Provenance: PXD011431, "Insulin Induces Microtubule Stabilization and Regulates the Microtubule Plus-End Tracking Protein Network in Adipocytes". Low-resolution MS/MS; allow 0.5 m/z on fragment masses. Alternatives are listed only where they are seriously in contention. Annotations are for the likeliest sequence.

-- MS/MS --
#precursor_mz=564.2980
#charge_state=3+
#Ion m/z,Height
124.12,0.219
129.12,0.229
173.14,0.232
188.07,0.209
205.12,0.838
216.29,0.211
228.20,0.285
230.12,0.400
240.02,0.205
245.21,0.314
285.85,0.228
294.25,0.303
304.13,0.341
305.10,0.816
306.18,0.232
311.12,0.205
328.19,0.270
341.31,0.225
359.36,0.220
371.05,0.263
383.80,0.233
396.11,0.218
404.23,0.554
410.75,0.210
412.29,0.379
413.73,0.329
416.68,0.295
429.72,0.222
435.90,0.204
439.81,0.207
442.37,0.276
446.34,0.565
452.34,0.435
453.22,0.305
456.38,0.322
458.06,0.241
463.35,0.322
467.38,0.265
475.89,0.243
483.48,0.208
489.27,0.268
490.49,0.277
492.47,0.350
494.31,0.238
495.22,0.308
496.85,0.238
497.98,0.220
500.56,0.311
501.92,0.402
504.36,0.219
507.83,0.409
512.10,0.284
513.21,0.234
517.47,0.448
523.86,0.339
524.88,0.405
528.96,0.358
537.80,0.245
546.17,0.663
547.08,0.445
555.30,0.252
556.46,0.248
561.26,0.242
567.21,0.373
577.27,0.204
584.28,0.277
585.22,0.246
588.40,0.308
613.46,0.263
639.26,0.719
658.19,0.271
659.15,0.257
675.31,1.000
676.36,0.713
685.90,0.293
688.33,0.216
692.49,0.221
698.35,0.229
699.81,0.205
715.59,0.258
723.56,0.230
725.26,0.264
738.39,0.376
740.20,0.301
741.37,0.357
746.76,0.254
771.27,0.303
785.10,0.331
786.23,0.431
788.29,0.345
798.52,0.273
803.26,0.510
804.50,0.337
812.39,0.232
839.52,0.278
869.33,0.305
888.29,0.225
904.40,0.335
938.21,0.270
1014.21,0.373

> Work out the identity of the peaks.
y(3)	305.10
y(4)	404.23
y(6)	588.40
y(7)	675.31
y(8)	803.26
y(9)	904.40
b(3)	304.13
b(6)	546.17
b(10)	888.29
a(8)	688.33

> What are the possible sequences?
GM[Oxidation]VQGGLGATQSALVGTK
ID confidence: 0.99

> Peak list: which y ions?
y3, y4, y6, y7, y8 and y9.

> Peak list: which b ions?
b3, b6 and b10.